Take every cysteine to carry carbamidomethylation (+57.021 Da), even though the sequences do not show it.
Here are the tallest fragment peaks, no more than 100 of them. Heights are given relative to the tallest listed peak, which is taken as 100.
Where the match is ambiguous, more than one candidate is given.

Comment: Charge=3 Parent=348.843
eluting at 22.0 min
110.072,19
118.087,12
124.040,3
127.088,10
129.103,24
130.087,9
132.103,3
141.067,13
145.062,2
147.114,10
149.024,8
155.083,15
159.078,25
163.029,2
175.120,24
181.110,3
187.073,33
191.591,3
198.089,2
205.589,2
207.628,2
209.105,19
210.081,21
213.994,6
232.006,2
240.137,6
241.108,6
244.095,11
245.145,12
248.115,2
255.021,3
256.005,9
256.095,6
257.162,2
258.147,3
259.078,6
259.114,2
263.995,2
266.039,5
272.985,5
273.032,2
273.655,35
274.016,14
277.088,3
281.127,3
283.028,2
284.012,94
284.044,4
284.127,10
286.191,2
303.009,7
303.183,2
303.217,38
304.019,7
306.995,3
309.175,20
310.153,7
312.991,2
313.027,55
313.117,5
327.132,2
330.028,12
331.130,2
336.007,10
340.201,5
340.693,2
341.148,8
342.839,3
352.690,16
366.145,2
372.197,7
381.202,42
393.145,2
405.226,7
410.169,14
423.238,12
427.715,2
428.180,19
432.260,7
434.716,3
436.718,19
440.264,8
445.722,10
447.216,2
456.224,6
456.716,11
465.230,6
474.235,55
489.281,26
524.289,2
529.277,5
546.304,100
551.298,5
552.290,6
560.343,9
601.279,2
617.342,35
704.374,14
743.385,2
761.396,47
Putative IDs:
* PGEGSAGGEKR - 99%
Modified residues: none
Theoretical neutral mass: 1043.4996 Da
Explained intensity: 58%
Residues the ladder does not order: none
Explained peaks: 175.120 y1 | 303.217 y2 | 432.260 y3 | 489.281 y4 | 245.145 y4++ | 546.304 y5 | 273.655 y5++ | 617.342 y6 | 309.175 y6++ | 704.374 y7 | 352.690 y7++ | 761.396 y8 | 381.202 y8++ | 445.722 y9++ | 474.235 y10++ | 155.083 b2 | 284.127 b3 | 341.148 b4 | 428.180 b5 | 286.191 y2-NH3 | 207.628 y3-H2O++ | 529.277 y5-NH3 | 743.385 y8-H2O | 372.197 y8-H2O++ | 436.718 y9-H2O++ | 465.230 y10-H2O++ | 410.169 b5-H2O | 127.088 a2 | 342.839 prec-H2O+++ | 141.067 internal SA-H2O | 145.062 internal GS | 159.078 internal SA | 187.073 internal GE | 240.137 internal EK-H2O | 244.095 internal GEG | 258.147 internal EK | 331.130 internal GEGS
Likely also present: HATLQK (2+, m/z 349.21): 147.114 y1 | 209.105 b2 | 310.153 b3 | 423.238 b4 | 551.298 b5 | 560.343 y5

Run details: Organism(s): Homo sapiens. Note that fragmentation was by HCD.